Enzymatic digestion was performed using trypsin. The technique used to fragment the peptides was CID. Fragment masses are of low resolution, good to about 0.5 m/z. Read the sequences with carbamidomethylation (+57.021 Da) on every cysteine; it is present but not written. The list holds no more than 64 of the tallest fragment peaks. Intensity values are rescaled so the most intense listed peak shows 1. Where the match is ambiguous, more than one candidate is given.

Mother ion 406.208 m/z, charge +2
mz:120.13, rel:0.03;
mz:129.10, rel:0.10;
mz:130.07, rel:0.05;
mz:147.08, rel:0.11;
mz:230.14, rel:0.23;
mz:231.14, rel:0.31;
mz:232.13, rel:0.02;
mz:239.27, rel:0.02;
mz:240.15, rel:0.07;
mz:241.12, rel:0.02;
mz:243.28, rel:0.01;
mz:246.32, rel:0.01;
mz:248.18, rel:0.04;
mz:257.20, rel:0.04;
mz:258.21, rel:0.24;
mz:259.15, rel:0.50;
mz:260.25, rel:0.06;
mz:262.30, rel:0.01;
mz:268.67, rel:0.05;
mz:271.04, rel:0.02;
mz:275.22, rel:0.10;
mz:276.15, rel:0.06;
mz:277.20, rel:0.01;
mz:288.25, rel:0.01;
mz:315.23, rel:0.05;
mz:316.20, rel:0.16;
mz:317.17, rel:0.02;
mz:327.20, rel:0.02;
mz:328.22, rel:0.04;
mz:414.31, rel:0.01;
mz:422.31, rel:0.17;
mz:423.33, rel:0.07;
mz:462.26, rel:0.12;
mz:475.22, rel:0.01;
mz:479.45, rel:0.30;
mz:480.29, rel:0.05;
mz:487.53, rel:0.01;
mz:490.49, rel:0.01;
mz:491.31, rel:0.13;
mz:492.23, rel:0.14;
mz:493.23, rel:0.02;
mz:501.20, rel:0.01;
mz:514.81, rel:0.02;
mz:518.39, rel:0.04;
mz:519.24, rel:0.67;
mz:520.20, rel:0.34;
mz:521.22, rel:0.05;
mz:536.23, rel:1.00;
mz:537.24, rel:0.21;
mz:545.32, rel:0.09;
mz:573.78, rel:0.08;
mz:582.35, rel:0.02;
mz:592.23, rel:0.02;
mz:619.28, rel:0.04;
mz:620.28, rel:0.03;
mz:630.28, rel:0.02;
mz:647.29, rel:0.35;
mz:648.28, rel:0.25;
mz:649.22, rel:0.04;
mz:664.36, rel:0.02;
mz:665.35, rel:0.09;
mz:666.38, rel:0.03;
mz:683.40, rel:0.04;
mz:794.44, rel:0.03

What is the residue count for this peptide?
Length: 7 residues.

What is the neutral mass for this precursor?
The m/z less the proton mass (1.00728), all multiplied by 2, is 810.401 Da.

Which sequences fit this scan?
QFGGFQK, 99%

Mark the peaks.
147.08 (y1), 275.22 (y2), 422.31 (y3), 479.45 (y4), 240.15 (y4++), 536.23 (y5), 268.67 (y5++), 683.40 (y6), 276.15 (b2), 665.35 (b6), 129.10 (y1-H2O), 257.20 (y2-H2O), 462.26 (y4-NH3), 518.39 (y5-H2O), 259.15 (b2-NH3), 315.23 (b3-H2O), 316.20 (b3-NH3), 647.29 (b6-H2O), 248.18 (a2), 258.21 (y2-NH3 or b2-H2O), 519.24 (b5-H2O or y5-NH3), 120.13 (imm. F), 480.29 (y4 13C)

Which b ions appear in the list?
b2 and b6.

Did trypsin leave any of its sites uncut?
There are none.

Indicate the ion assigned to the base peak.
m/z 536.23 is due to y5, that is, the last 5 residues (GGFQK), charge 1+.